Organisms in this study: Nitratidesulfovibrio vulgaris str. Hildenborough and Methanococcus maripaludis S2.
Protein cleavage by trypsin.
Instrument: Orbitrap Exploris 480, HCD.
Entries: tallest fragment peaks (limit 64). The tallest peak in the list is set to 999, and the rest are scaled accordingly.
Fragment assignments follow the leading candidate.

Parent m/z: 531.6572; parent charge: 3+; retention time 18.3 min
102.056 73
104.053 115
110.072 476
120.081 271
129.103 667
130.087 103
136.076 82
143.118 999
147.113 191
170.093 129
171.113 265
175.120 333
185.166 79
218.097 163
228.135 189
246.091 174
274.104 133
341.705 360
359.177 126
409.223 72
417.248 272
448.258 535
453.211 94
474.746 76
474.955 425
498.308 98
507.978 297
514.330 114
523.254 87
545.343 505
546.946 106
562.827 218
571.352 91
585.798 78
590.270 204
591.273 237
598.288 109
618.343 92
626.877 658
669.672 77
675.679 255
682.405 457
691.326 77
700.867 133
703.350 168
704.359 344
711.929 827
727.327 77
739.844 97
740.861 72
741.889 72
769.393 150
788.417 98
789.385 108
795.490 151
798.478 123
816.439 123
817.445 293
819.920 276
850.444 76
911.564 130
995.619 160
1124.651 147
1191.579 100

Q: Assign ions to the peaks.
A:
102.056 Imm-E
110.072 Imm-H
143.118 a2
171.113 b2
175.120 y1
228.135 b3
341.705 y5++
417.248 y3
474.955 y12+++
498.308 y8++
507.978 y13+++
545.343 y4
562.827 y9++
626.877 y10++
682.405 y5
711.929 y12++
795.490 y6
798.478 b8
911.564 b9
1124.651 y9

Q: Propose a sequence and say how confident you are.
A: {"AVGIKESLIHKIER": "99%"}